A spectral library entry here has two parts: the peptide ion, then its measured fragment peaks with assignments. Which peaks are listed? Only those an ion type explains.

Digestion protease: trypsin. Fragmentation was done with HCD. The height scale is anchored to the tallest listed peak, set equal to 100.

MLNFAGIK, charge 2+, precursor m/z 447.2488
104.052:70 <immonium M>,
129.102:19 <y1-H2O>,
130.086:11 <y1-NH3>,
147.113:15 <y1>,
217.136:100 <a2>,
228.135:9 <int(LN)>,
317.218:25 <y3>,
333.156:11 <int(NFA)>,
388.254:18 <y4>,
390.179:12 <int(NFAG)>,
535.323:14 <y5>,
632.338:14 <y6-NH3>,
649.365:49 <y6>,
762.450:30 <y7>
Match confidence: very high, 99%